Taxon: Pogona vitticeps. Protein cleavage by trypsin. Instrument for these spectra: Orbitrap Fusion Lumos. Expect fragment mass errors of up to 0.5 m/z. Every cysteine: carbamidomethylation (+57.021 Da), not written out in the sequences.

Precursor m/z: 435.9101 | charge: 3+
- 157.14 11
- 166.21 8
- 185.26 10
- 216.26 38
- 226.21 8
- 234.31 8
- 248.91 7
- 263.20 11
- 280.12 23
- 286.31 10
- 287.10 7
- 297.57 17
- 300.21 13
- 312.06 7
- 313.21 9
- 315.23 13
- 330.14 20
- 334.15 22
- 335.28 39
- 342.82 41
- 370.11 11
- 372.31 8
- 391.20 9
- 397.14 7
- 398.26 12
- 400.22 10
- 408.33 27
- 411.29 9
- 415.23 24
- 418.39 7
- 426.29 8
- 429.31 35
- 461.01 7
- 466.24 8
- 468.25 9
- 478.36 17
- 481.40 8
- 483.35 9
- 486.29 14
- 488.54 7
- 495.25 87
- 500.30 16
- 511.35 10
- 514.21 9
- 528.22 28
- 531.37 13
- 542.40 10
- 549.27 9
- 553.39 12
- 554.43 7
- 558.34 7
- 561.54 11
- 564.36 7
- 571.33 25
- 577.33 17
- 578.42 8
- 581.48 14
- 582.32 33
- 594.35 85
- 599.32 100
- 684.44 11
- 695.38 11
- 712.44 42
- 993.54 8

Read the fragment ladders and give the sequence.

The 3+ precursor ion, m/z 435.9101, has neutral mass 1304.708 Da.

We read the y series from the C-terminus, starting from water plus a proton (19.018):
y1 166.21: +147.19 = F
y2 280.12: +113.91 = N
y3 408.33: +128.21 = K/Q
y4 495.25: +86.92 = S
y5 594.35: +99.10 = V
y(n) 993.54: +399.19 = an unread stretch
Taking the last y ion from MH+ leaves 312.18 = possibly R + R

b-ion series, N-terminus onward, starting at 1.007 (a proton):
b2 185.26: +184.25 = possibly A + L/I, or P + S
b3 313.21: +127.95 = K/Q
b5 542.40: +229.19 = possibly D + N, or K/Q + T
b6 599.32: +56.92 = G
b7 712.44: +113.12 = L/I

So far the sequence reads <184.25>(K/Q)<229.19>GLVS(K/Q)NF, with masses in place of the unread parts. L is written for L/I.

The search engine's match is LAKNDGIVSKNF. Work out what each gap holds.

184.25 Da is LA, whose residues add up to 184.121.
229.19 Da is ND, whose residues add up to 229.070.
Whole peptide: calculated 1304.709 Da, measured 1304.708.

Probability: 99%
Peak identities: 157.14 is a2 or b3++, 166.21 is y1, 185.26 is b2, 280.12 is y2, 300.21 is b6++, 313.21 is b3, 342.82 is b10+++, 391.20 is y3-NH3, 408.33 is y3, 495.25 is y4, 514.21 is b10++ or a5, 542.40 is b5, 561.54 is y10++, 577.33 is y5-NH3, 578.42 is y5-NH3 isotope, 594.35 is y5, 599.32 is b6, 712.44 is b7, 993.54 is y9